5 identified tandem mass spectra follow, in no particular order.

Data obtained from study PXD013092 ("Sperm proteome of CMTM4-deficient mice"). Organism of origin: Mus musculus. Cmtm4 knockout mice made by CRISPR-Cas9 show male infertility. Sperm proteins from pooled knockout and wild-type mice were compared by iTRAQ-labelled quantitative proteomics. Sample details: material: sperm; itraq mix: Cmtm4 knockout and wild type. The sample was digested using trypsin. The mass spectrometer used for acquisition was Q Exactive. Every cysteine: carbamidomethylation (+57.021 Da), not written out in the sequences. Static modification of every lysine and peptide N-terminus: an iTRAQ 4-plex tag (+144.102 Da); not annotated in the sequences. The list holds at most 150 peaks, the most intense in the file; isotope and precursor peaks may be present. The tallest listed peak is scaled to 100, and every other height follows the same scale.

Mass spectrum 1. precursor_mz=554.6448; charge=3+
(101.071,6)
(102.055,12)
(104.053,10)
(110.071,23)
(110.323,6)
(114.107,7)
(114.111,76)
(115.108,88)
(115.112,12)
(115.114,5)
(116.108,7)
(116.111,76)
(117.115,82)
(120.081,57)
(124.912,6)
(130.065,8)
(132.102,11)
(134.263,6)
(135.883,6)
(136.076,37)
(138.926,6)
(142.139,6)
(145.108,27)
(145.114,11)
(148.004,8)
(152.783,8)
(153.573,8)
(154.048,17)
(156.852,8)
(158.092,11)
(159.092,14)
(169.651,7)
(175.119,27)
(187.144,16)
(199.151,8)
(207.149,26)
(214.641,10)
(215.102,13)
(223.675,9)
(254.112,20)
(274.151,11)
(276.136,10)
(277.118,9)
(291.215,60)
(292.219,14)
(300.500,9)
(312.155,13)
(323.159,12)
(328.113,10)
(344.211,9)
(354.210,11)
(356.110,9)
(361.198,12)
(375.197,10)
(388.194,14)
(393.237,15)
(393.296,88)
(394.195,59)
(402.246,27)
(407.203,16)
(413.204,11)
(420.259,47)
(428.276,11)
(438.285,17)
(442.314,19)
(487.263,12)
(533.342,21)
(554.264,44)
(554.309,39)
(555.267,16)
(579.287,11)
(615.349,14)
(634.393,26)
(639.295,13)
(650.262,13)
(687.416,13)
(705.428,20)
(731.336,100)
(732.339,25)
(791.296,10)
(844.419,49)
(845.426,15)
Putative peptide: N[+0.9840]QVEDLLATLEK, 0.95; or NQ[+0.9840]VEDLLATLEK, 0.05
Assigned peaks, assuming the first: 731.336 -> b5+; 115.108 -> reporter; 117.115 -> reporter; 116.111 -> reporter; 114.111 -> reporter; 291.215 -> y1+; 844.419 -> b6+; 420.259 -> y2+; 145.108 -> whole tag; 402.246 -> y2-H2O+; 634.393 -> y4+; 732.339 -> b5+ isotope; 533.342 -> y3+; 705.428 -> y5+; 845.426 -> b6+ isotope; 388.194 -> b2+; 292.219 -> y1+ isotope; 687.416 -> y5-H2O+; 102.055 -> immonium E; 115.112 -> reporter; 487.263 -> b3+; 344.211 -> y5-H2O++; 116.108 -> reporter; 114.107 -> reporter; 101.071 -> immonium Q; 115.114 -> reporter

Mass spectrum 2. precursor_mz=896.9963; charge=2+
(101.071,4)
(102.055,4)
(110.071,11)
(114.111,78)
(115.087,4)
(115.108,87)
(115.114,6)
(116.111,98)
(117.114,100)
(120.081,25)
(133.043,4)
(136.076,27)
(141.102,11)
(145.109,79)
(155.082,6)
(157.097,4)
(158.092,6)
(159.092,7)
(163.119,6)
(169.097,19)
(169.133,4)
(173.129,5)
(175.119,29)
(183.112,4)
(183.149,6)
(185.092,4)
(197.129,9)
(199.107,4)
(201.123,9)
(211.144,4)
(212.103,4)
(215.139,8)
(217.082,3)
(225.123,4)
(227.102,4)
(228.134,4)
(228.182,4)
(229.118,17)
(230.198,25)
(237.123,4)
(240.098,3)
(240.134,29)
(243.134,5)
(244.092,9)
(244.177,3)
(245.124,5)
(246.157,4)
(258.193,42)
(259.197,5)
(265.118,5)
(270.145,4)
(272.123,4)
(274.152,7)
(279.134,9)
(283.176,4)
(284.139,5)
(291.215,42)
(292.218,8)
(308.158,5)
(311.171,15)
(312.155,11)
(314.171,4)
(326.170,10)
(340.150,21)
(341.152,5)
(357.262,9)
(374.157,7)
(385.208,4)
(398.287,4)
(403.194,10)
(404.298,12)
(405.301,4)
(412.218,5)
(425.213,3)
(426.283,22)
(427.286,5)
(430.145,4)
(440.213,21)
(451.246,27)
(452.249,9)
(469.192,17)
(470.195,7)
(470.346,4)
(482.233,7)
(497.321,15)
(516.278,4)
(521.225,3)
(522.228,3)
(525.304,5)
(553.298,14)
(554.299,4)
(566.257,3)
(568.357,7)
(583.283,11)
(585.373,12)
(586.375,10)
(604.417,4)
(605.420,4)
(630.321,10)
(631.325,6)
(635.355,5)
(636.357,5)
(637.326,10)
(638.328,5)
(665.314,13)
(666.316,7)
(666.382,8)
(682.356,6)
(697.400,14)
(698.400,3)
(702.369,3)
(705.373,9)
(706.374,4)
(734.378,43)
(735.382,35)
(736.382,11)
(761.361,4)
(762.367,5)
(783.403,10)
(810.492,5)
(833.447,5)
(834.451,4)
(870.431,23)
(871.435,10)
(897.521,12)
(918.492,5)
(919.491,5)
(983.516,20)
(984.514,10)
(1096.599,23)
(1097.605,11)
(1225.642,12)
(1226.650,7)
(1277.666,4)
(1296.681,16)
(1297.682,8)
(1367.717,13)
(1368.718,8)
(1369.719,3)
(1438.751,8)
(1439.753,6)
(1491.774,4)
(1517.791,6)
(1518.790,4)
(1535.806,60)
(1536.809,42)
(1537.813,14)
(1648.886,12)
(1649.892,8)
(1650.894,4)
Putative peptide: LPAAAELLSTVTGYSR, 0.99
Assigned peaks: 117.114 -> reporter; 116.111 -> reporter; 115.108 -> reporter; 145.109 -> whole tag; 114.111 -> reporter; 1535.806 -> y15+; 1536.809 -> y15+ isotope; 258.193 -> b1+; 175.119 -> y1+; 240.134 -> int. PAA; 136.076 -> immonium Y; 230.198 -> a1+; 870.431 -> y8+; 1096.599 -> y10+; 426.283 -> b3+; 440.213 -> int. PAAAE; 983.516 -> y9+; 1296.681 -> y12+; 497.321 -> b4+; 311.171 -> int. PAAA; 553.298 -> int. PAAAEL; 1537.813 -> y15+ 2nd isotope; 697.400 -> b6+; 1367.717 -> y13+; 1225.642 -> y11+; 1097.605 -> y10+ isotope; 583.283 -> y5+; 984.514 -> y9+ isotope; 871.435 -> y8+ isotope; 783.403 -> y7+; 1368.718 -> y13+ isotope; 1297.682 -> y12+ isotope; 1438.751 -> y14+; 1226.650 -> y11+ isotope; 568.357 -> b5+; 482.233 -> y4+; 1517.791 -> y15-H2O+; 1439.753 -> y14+ isotope; 158.092 -> y1-NH3+; 682.356 -> y6+; 115.114 -> reporter; 245.124 -> y2-NH3+; 427.286 -> b3+ isotope; 259.197 -> b1+ isotope; 272.123 -> int. AAE; 385.208 -> int. AAEL; 102.055 -> immonium E; 1518.790 -> y15-H2O+ isotope; 398.287 -> a3+; 554.299 -> int. PAAAEL isotope; 314.171 -> int. AEL; 698.400 -> b6+ isotope; 425.213 -> y3+; 1369.719 -> y13+ 2nd isotope; 566.257 -> y5-NH3+

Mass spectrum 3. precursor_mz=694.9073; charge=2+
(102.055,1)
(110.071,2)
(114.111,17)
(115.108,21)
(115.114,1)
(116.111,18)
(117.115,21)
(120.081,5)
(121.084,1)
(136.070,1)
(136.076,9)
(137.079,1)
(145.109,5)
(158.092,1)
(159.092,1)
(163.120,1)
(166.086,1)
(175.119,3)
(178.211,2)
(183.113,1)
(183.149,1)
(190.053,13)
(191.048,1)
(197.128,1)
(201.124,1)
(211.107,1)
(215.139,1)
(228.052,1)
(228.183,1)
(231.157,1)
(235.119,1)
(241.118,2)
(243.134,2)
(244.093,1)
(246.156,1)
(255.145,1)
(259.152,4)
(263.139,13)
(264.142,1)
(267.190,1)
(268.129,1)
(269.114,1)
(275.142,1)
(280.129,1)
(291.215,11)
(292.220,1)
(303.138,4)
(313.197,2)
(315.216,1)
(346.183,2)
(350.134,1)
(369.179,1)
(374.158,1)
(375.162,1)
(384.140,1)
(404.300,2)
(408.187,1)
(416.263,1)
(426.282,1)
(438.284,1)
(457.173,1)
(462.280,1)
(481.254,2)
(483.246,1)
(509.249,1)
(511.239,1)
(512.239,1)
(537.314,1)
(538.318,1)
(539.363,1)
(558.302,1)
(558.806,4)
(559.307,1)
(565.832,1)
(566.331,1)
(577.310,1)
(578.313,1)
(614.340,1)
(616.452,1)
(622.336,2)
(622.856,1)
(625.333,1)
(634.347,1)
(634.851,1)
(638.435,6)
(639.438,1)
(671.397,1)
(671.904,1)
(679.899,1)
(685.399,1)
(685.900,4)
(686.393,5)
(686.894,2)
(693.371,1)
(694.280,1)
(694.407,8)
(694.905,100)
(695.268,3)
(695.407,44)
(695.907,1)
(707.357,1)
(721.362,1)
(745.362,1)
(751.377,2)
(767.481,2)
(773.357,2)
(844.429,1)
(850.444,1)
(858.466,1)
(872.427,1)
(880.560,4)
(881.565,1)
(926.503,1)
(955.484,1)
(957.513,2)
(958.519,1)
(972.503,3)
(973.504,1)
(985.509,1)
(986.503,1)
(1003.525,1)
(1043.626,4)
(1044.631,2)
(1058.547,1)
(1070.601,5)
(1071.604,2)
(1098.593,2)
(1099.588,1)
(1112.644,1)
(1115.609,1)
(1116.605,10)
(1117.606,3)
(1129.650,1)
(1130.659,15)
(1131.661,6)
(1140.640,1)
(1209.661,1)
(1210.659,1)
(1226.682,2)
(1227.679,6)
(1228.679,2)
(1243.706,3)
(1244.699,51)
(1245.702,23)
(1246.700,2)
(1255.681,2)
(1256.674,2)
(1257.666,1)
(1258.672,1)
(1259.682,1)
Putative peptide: NSYLEVLLK with a sodium ion in place of a proton (+21.982 Da); the site is not settled, 0.90
Assigned peaks: 694.905 -> parent++; 695.407 -> parent++ isotope; 117.115 -> reporter; 115.108 -> reporter; 116.111 -> reporter; 114.111 -> reporter; 1130.659 -> y8+; 291.215 -> y1+; 136.076 -> immonium Y; 1131.661 -> y8+ isotope; 686.393 -> parent-NH3++; 145.109 -> whole tag; 1070.601 -> a8+; 880.560 -> y6+; 1043.626 -> y7+; 685.900 -> parent-H2O++; 259.152 -> b1+; 767.481 -> y5+; 957.513 -> a7+; 773.357 -> b5+; 1071.604 -> a8+ isotope; 404.300 -> y2+; 481.254 -> a3+; 1044.631 -> y7+ isotope; 1098.593 -> b8+; 686.894 -> parent-NH3++ isotope; 622.336 -> b4+; 346.183 -> b2+; 565.832 -> y8++; 509.249 -> b3+; 985.509 -> b7+; 231.157 -> a1+; 745.362 -> a5+; 1099.588 -> b8+ isotope; 1112.644 -> y8-H2O+; 695.907 -> parent++ 2nd isotope; 881.565 -> y6+ isotope; 616.452 -> y4+; 872.427 -> b6+; 115.114 -> reporter; 844.429 -> a6+; 958.519 -> a7+ isotope; 566.331 -> y8++ isotope; 292.220 -> y1+ isotope; 137.079 -> immonium Y isotope

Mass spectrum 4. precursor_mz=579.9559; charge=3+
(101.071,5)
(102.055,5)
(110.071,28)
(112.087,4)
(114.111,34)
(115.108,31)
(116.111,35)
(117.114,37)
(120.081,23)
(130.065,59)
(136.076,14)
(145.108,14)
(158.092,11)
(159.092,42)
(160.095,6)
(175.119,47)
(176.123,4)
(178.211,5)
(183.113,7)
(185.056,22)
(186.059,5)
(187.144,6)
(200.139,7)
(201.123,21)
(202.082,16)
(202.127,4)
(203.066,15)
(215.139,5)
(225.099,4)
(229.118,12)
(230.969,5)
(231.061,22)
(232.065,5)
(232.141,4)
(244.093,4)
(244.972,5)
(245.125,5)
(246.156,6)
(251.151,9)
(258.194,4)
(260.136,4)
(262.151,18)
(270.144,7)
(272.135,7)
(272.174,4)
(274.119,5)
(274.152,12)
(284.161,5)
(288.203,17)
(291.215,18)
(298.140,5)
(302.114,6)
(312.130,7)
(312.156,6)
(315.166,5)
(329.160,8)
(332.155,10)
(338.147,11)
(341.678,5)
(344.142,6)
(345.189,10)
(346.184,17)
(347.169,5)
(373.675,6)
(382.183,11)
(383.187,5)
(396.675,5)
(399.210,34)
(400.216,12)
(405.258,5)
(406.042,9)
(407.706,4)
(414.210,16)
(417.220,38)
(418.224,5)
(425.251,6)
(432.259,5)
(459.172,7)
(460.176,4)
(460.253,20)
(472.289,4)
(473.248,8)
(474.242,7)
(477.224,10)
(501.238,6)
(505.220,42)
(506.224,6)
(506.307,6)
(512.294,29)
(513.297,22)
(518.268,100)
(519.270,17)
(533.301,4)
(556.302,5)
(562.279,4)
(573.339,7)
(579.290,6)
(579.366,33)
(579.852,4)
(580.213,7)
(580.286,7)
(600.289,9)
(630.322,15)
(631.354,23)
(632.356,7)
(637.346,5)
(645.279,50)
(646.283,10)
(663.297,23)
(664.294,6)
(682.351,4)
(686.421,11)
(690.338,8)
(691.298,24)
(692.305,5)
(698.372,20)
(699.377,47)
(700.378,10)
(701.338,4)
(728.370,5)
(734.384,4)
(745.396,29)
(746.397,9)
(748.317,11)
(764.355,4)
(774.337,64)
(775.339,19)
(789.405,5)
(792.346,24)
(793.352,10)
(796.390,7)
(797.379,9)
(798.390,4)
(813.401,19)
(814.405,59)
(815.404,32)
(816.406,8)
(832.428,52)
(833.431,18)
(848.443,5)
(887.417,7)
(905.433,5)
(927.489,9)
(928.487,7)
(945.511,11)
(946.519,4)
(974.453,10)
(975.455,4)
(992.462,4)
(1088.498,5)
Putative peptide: EACWTISNITAGNR with an M+1 precursor, 0.99
Assigned peaks: 518.268 -> y5+; 774.337 -> b5-H2O+; 832.428 -> y8+; 175.119 -> y1+; 505.220 -> b3+; 159.092 -> immonium W; 417.220 -> y4+; 117.114 -> reporter; 116.111 -> reporter; 114.111 -> reporter; 399.210 -> y4-H2O+; 115.108 -> reporter; 745.396 -> y7+; 691.298 -> b4+; 792.346 -> b5+; 631.354 -> y6+; 201.123 -> int. IS; 775.339 -> b5-H2O+ isotope; 833.431 -> y8+ isotope; 519.270 -> y5+ isotope; 346.184 -> y3+; 202.082 -> int. SN; 145.108 -> whole tag; 400.216 -> int. NITA; 274.152 -> b1+; 158.092 -> y1-NH3+; 945.511 -> y9+; 974.453 -> b7-H2O+; 793.352 -> b5+ isotope; 345.189 -> b2+; 477.224 -> a3+; 746.397 -> y7+ isotope; 329.160 -> y3-NH3+; 272.135 -> y2-NH3+; 887.417 -> b6-H2O+; 632.356 -> y6+ isotope; 183.113 -> int. IS-H2O; 506.224 -> b3+ isotope; 160.095 -> immonium W isotope; 187.144 -> int. TI-CO; 246.156 -> a1+; 501.238 -> y5-NH3+; 1088.498 -> b8-H2O+; 728.370 -> y7-NH3+; 315.166 -> int. ISN; 418.224 -> y4+ isotope; 692.305 -> b4+ isotope; 905.433 -> b6+; 102.055 -> immonium E; 215.139 -> int. TI; 112.087 -> immonium R-NH3; 176.123 -> y1+ isotope; 202.127 -> int. IS isotope; 764.355 -> a5+; 946.519 -> y9+ isotope; 975.455 -> b7-H2O+ isotope; 992.462 -> b7+

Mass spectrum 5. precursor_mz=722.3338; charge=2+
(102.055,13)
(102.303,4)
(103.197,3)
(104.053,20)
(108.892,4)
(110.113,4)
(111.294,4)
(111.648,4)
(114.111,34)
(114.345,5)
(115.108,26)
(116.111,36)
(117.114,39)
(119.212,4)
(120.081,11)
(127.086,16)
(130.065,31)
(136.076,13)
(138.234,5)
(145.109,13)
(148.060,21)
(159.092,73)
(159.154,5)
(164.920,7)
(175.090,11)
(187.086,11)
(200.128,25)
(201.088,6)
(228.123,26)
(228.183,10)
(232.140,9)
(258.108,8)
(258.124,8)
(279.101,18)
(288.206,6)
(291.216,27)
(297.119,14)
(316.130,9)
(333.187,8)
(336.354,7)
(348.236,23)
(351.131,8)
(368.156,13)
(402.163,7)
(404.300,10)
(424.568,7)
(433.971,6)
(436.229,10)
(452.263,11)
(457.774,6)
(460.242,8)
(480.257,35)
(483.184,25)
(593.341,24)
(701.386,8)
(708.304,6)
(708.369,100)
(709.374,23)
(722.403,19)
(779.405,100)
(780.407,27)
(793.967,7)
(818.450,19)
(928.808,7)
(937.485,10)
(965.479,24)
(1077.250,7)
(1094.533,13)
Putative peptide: STFLDAWEAME, 0.99
Assigned peaks: 779.405 -> b6+; 708.369 -> b5+; 159.092 -> immonium W; 117.114 -> reporter; 116.111 -> reporter; 480.257 -> b3+; 114.111 -> reporter; 780.407 -> b6+ isotope; 115.108 -> reporter; 965.479 -> b7+; 593.341 -> b4+; 709.374 -> b5+ isotope; 148.060 -> y1+; 104.053 -> immonium M; 279.101 -> y2+; 102.055 -> immonium E; 1094.533 -> b8+; 145.109 -> whole tag; 120.081 -> immonium F; 452.263 -> a3+; 937.485 -> a7+; 232.140 -> b1+; 316.130 -> int. WE; 258.124 -> int. AW; 333.187 -> b2+; 201.088 -> int. EA